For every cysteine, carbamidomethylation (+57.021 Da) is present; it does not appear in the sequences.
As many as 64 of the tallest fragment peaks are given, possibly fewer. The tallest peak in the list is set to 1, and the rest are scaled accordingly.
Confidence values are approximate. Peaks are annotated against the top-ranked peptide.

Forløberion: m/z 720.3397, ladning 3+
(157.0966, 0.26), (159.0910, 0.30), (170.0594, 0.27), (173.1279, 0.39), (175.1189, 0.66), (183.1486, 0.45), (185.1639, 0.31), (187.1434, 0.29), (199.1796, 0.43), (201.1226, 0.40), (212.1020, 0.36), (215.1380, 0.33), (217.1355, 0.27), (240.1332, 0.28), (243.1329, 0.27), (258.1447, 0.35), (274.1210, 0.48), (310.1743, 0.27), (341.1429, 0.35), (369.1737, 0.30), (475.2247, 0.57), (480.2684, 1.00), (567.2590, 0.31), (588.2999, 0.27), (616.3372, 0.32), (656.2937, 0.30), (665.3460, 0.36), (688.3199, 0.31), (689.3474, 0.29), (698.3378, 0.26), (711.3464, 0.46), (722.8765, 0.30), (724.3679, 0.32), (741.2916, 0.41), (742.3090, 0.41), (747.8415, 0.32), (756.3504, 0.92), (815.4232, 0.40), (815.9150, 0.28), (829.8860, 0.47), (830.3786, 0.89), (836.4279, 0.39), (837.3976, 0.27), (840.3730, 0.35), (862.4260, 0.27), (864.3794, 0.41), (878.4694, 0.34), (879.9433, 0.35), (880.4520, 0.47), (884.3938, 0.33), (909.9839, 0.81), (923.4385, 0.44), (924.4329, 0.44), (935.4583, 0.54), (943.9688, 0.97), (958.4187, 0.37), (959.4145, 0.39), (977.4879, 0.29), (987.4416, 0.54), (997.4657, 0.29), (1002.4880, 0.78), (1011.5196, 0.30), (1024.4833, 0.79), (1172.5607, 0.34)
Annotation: y5 616.3372, y9 1002.4880, b7 724.3679, b8 884.3938, b9 997.4657
Ranked matches:
1. LHSTDGICLCPSDSPICVK, 0.90
Formula: C89H147N25O31S3
Calculated monoisotopic mass: 2157.9857 Da
Explained intensity: 8%
Backbone bonds with an ion: 5 of 18
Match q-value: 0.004
Taxon: Nasonia vitripennis
Measured neutral mass: 2157.997 Da
Residues whose order the peaks leave open: L1-I7, P11-S14, P15-K19
Apparently also in the isolation window: VGTEIFPNEFTSGNGQPAHR, charge 3, m/z 720.01; its peaks: b2 157.0966, y1 175.1189, b3 258.1447, y4 480.2684, y6 665.3460, y9 923.4385, y10 1024.4833

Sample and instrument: The biological source of the sample is Nasonia vitripennis. Proteolysis: trypsin. Analysis was carried out on Q Exactive HF.